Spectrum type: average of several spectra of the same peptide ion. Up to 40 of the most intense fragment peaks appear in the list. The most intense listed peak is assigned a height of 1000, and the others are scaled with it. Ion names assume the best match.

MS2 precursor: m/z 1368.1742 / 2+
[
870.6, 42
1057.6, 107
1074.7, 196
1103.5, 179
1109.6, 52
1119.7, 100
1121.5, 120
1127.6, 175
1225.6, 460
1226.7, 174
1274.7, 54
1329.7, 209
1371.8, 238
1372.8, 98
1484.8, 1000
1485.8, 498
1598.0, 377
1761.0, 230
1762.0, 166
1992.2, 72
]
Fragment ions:
y9-NH3 1057.6
y9 1074.7
b10-NH3 1121.5
y11 1274.7
y12 1371.8
y12+i 1372.8
y13 1484.8
y13+i 1485.8
y14 1598.0
y15 1761.0
y15+i 1762.0
Possible identities:
  NITDADDETYIIPTVQSTFHDIVK | 90%
Modifications: none; Monoisotopic mass: 2734.3338 Da; Protein: Cytoadherence-linked asexual protein 3.1 (CLAG3.1, O77310); Species: Plasmodium falciparum; Order taken from the database: N1-T9, T14-V15, Q16-K24

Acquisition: Species sampled: Plasmodium falciparum. Which fragmentation method? CID. Fragment m/z values are accurate only to about 0.5.